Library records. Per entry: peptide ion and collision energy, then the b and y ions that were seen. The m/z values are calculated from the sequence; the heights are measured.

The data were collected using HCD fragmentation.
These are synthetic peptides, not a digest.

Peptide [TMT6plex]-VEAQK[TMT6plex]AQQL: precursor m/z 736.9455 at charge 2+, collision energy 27
1144.652 : 17.0 [y8]
1085.672 : 4.0 [b6]
1015.610 : 14.0 [y7]
944.573 : 6.0 [y6]
816.514 : 8.0 [y5]
671.398 : 100.0 [b8^2+]
607.369 : 57.0 [b7^2+]
543.340 : 15.0 [b6^2+]
529.318 : 8.0 [b3]
507.821 : 21.0 [b5^2+]
458.281 : 23.0 [b2]
388.219 : 4.0 [y3]
329.239 : 19.0 [b1]
260.160 : 6.0 [y2]

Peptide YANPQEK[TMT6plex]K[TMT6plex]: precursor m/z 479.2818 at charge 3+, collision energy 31
636.887 : 9.0 [y7^2+]
601.369 : 31.0 [y6^2+]
544.347 : 100.0 [y5^2+]
495.821 : 16.0 [y4^2+]
431.792 : 17.0 [y3^2+]
376.276 : 10.0 [y1]
367.270 : 7.0 [y2^2+]
349.151 : 5.0 [b3]
235.108 : 17.0 [b2]

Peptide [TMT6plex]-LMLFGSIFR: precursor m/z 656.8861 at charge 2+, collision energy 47
970.518 : 8.0 [y8]
878.501 : 14.0 [b6]
839.477 : 9.0 [y7]
791.469 : 40.0 [b5]
734.447 : 20.0 [b4]
726.393 : 5.0 [y6]
587.379 : 76.0 [b3]
579.325 : 9.0 [y5]
522.303 : 3.0 [y4]
474.295 : 95.0 [b2]
435.271 : 7.0 [y3]
343.254 : 100.0 [b1]
322.187 : 15.0 [y2]
175.119 : 99.0 [y1]

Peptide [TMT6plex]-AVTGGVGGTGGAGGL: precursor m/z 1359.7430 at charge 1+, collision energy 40
986.547 : 2.0 [b10]
929.525 : 2.0 [b9]
828.478 : 5.0 [b8]
771.456 : 9.0 [b7]
714.435 : 10.0 [b6]
615.366 : 54.0 [b5]
558.345 : 29.0 [b4]
501.323 : 24.0 [b3]
400.276 : 53.0 [b2]
301.207 : 100.0 [b1]
246.145 : 3.0 [y3]
189.123 : 2.0 [y2]
132.102 : 2.0 [y1]